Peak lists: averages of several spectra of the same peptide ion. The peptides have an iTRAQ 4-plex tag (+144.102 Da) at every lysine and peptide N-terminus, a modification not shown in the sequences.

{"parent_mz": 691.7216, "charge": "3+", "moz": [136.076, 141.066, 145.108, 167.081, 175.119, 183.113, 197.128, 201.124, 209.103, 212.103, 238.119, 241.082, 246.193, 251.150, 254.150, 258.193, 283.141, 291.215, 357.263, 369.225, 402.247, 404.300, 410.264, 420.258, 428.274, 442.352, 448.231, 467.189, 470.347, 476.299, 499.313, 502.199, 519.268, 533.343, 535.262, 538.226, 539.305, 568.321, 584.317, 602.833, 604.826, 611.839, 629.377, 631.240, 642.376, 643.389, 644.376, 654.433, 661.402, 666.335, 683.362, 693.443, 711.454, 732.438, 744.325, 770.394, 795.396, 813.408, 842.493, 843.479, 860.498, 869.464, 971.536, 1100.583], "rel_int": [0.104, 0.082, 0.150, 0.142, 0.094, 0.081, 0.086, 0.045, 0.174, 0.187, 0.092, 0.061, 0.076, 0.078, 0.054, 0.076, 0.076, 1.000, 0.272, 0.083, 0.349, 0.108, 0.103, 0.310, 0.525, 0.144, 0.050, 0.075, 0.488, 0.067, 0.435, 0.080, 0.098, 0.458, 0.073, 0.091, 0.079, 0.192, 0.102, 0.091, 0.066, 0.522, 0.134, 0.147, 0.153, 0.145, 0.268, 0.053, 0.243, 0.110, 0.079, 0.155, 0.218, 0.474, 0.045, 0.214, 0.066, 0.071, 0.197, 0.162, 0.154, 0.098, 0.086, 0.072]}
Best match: LVLPSGMEELQAQLEK 0.99
Mods: only the fixed ones
Chemical formula: C86[13C]6H157N21[15N]2O28S
Calculated monoisotopic mass: 2072.1431 Da
Share of listed intensity explained: 52%
Bond coverage: 14 of 15
Stretches of unproven order: P4-S5
Explained peaks: 291.22 y1, 420.26 y2, 533.34 y3, 661.40 y4, 732.44 y5, 860.50 y6, 258.19 b1, 357.26 b2, 470.35 b3, 654.43 b5, 711.45 b6, 842.49 b7, 971.54 b8, 1100.58 b9, 402.25 y2-H2O, 643.39 y4-H2O, 644.38 y4-NH3, 843.48 y6-NH3, 693.44 b6-H2O, 442.35 a3, 502.20 int(PSGME), 631.24 int(PSGMEE), 145.11 cleaved tag

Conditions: The sample material stems from Plasmodium falciparum. Fragmented using HCD.